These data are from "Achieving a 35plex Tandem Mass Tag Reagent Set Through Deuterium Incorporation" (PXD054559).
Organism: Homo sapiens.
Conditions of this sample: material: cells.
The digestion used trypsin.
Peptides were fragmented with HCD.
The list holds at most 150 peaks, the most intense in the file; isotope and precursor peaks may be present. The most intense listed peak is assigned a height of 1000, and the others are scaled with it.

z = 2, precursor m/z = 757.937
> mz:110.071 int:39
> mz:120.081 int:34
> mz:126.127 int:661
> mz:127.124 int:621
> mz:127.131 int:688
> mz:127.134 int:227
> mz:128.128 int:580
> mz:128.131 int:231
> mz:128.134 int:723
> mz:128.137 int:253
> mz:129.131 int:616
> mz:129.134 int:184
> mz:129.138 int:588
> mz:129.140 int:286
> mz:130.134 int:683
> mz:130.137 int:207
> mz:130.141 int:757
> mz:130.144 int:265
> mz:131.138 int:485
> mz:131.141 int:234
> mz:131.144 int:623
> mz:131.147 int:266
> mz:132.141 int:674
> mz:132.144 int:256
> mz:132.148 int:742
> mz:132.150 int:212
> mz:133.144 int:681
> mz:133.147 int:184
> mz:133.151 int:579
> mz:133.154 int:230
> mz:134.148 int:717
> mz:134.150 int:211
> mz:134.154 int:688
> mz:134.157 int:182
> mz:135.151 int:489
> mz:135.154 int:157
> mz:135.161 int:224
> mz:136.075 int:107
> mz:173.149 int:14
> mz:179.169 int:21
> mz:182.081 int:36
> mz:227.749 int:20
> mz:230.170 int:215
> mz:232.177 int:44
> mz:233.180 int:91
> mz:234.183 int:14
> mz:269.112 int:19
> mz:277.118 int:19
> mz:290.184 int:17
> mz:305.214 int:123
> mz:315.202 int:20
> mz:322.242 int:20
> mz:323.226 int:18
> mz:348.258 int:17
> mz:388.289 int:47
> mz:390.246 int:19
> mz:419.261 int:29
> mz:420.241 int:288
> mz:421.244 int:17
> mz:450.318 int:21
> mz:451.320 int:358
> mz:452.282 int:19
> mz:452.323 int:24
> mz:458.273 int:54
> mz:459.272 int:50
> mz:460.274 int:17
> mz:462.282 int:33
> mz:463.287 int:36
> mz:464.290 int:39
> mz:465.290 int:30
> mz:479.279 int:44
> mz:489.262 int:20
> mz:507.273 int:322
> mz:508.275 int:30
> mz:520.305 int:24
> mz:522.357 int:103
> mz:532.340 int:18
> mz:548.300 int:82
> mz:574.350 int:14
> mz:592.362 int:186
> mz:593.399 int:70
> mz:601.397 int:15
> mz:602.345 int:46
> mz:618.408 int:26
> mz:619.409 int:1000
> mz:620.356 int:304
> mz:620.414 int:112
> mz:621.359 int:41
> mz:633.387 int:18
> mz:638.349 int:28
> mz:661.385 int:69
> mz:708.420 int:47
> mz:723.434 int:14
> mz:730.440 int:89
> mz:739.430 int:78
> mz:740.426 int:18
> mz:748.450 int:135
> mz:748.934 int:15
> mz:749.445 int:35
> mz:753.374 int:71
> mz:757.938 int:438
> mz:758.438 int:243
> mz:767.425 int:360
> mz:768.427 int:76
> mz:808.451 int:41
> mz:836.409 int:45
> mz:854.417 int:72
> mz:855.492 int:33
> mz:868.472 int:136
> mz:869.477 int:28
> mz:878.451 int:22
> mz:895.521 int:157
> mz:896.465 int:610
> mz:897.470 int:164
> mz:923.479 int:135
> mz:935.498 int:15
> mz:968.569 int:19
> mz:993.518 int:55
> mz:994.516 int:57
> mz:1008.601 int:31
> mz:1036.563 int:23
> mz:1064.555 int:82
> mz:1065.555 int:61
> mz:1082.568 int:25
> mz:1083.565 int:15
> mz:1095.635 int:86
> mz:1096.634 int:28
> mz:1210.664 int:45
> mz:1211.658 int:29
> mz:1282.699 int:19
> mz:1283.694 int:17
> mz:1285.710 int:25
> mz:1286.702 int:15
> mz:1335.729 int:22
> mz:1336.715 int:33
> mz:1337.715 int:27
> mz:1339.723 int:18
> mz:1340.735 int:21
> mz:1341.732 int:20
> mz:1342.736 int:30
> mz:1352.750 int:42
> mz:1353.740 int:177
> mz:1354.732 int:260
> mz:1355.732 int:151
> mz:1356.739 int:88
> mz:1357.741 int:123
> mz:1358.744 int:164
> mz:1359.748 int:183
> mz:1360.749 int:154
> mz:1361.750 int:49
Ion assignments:
- 451.320: y1
- 522.357: y2
- 619.409: y3
- 748.450: y4
- 895.521: y5
- 1008.601: y6
- 1095.635: y7
- 420.241: b1
- 507.273: b2
- 620.356: b3
- 767.425: b4
- 896.465: b5
- 993.518: b6
- 1064.555: b7
- 601.397: y3-H2O
- 730.440: y4-H2O
- 489.262: b2-H2O
- 602.345: b3-H2O
- 878.451: b5-H2O
- 479.279: a2
- 592.362: a3
- 739.430: a4
- 868.472: a5
- 1036.563: a7
- 748.934: precursor-H2O++
- 757.938: precursor++
- 277.118: int. FE
- 120.081: immonium F
- 305.214: whole tag
- 126.127: reporter ion
- 127.124: reporter ion
- 127.131: reporter ion
- 127.134: reporter ion
- 128.128: reporter ion
- 128.131: reporter ion
- 128.134: reporter ion
- 128.137: reporter ion
- 129.131: reporter ion
- 129.134: reporter ion
- 129.138: reporter ion
- 129.140: reporter ion
- 130.134: reporter ion
- 130.137: reporter ion
- 130.141: reporter ion
- 130.144: reporter ion
- 131.138: reporter ion
- 131.141: reporter ion
- 131.144: reporter ion
- 131.147: reporter ion
- 132.141: reporter ion
- 132.144: reporter ion
- 132.148: reporter ion
- 132.150: reporter ion
- 133.144: reporter ion
- 133.147: reporter ion
- 133.151: reporter ion
- 133.154: reporter ion
- 134.148: reporter ion
- 134.150: reporter ion
- 134.154: reporter ion
- 134.157: reporter ion
- 135.151: reporter ion
- 135.154: reporter ion
- 135.161: reporter ion
- 421.244: b1 13C
- 452.323: y1 13C
- 508.275: b2 13C
- 620.414: y3 13C
- 621.359: b3 13C
- 758.438: precursor++ 13C
- 768.427: b4 13C
- 869.477: a5 13C
- 897.470: b5 13C
- 994.516: b6 13C
- 1065.555: b7 13C
- 1096.634: y7 13C
Possible sequences:
* [TMTpro]-DSIFEPAK[TMTpro] (0.99)
Modifications: a TMTpro tag on the N-terminus and a TMTpro tag on K8
Chemical formula: C57[13C]14H113N11[15N]4O20
Cleavages seen: 7 of 7
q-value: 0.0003
Observed mass: 1513.859 Da
Order taken from the database: none